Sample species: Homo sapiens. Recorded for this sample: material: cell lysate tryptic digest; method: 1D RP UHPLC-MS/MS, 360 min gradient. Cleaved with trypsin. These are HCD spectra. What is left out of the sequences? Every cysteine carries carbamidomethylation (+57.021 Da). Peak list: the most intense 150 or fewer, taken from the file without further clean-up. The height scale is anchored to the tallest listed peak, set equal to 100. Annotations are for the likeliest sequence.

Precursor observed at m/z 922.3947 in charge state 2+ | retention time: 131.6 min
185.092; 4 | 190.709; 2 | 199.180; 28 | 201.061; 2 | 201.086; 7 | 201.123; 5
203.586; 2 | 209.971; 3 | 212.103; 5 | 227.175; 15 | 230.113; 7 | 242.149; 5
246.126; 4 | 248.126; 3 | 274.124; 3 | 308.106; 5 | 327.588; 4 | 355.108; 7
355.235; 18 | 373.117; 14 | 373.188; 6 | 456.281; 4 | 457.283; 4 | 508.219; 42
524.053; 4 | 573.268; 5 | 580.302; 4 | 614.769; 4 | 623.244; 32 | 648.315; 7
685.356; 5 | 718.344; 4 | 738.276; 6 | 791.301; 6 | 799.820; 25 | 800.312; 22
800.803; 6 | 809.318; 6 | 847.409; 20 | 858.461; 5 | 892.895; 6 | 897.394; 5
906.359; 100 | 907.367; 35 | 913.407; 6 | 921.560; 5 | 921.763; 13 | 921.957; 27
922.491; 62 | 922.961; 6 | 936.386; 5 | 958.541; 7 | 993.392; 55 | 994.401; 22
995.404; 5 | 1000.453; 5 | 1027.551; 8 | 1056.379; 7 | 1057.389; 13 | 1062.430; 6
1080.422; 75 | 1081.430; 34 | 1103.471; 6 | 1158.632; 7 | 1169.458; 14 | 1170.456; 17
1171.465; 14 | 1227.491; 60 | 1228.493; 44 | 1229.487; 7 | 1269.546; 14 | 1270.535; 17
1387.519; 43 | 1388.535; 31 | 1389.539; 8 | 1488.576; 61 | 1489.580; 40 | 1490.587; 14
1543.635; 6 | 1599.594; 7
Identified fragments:
int(SP)	185.092
a2	199.180
int(QT-18)	212.103
b2	227.175
int(QT)	230.113
int(LQ)	242.149
int(CF)	308.106
b3	355.235
b4	456.281
y4	508.219
y5	623.244
y6	738.276
y7-18	791.301
y14-18^2+	799.820
y7	809.318
y8	906.359
y8 iso1	907.367
y9	993.392
y9 iso1	994.401
y9 iso2	995.404
y10-18	1062.430
y10	1080.422
y10 iso1	1081.430
y11	1227.491
y11 iso1	1228.493
y11 iso2	1229.487
y12	1387.519
y13	1488.576
y13 iso1	1489.580
y13 iso2	1490.587
y14-17	1599.594
Top candidate: LLQTCFSSPADDSMDR at M+1
Conf.: 0.90
Other possibilities: none close
Elemental formula: C75H119N21O29S2
Cleavages seen: 11 of 15
Taxon: Homo sapiens
Order not fixed by the main ion series: S13-R16